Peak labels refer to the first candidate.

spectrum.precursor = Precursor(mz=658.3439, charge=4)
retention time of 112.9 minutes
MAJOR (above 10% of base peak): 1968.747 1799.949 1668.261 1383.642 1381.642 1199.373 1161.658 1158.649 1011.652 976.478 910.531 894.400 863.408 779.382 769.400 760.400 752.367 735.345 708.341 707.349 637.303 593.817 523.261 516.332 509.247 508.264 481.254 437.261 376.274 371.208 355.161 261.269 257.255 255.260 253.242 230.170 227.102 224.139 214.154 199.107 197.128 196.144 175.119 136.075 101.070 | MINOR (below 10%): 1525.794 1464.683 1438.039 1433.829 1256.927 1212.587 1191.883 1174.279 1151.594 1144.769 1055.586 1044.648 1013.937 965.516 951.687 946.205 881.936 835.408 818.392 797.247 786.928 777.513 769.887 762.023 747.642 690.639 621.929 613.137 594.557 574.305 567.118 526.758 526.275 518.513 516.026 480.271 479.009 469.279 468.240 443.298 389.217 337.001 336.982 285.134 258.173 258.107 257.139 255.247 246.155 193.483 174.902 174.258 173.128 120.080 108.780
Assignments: [(779.382, "y7"), (230.170, "whole tag"), (863.408, "b7-NH3"), (175.119, "y1"), (509.247, "b4-NH3"), (355.161, "internal PEQ"), (708.341, "y6"), (735.345, "b6-NH3"), (976.478, "b8-NH3"), (508.264, "b4-H2O"), (752.367, "b6"), (516.332, "internal TGK[+229.1629]"), (224.139, "b2-H2O"), (136.075, "Y immonium"), (214.154, "a2"), (101.070, "a1"), (894.400, "y8"), (371.208, "b3-H2O"), (637.303, "y5"), (523.261, "y4"), (258.107, "internal DAA"), (526.275, "b4"), (120.080, "F immonium"), (389.217, "b3"), (246.155, "y2"), (769.887, "y12++"), (468.240, "internal PEQL")]
Candidate: QLFHPEQLVTGK[+229.1629]EDAANNYAR, high
PTMs: a TMT 6/10/11-plex tag on K12 | Elemental formula: C113[13C]4H181N32[15N]O36 | Calculated monoisotopic mass: 2629.3452 Da | Precursor mass error: +0.5 ppm | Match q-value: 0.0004

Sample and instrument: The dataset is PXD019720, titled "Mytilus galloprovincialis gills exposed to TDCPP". Organism(s): Mytilus galloprovincialis. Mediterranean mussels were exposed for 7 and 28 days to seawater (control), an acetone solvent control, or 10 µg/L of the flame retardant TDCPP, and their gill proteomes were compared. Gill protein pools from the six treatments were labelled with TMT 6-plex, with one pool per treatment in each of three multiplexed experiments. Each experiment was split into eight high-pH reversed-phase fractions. Protein cleavage by trypsin. Spectrometer: LTQ Orbitrap Elite.